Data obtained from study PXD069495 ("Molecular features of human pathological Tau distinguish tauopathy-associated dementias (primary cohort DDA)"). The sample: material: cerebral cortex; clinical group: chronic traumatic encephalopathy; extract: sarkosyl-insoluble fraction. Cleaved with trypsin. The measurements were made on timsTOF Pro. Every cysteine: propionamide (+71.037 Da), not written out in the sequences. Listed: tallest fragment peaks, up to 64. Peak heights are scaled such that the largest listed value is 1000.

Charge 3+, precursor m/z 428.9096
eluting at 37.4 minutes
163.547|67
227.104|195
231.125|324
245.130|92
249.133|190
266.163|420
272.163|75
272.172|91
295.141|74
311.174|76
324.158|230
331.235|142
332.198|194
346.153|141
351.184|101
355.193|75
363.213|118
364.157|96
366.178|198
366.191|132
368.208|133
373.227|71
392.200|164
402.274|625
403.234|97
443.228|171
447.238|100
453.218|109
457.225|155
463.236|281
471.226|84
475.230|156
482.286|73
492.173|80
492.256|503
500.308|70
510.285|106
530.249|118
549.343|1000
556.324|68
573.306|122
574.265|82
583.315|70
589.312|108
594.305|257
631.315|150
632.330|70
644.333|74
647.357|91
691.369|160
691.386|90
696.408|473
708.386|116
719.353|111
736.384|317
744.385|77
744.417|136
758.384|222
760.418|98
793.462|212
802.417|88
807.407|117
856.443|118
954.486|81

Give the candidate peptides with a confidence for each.
  KHPEPFFALAK	confident

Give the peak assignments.
227.104 = int. PE, 245.130 = int. PF, 249.133 = b2-NH3, 266.163 = b2, 324.158 = int. PEP, 331.235 = y3, 332.198 = int. FAL, 363.213 = b3, 392.200 = int. PFF, 402.274 = y4, 403.234 = int. FALA, 463.236 = int. PFFA, 471.226 = int. PEPF, 475.230 = b4-NH3, 492.256 = b4, 510.285 = y9(2+), 549.343 = y5, 589.312 = b5, 647.357 = int. PFFALA, 696.408 = y6, 708.386 = a6, 719.353 = b6-NH3, 736.384 = b6, 793.462 = y7, 954.486 = b8

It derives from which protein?
NAD-dependent protein deacetylase sirtuin-2 (SIRT2, Q8IXJ6), residues 126 to 136.

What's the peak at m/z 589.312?
What appears at m/z 589.312 is b5, namely the first 5 residues (KHPEP), charge 1+.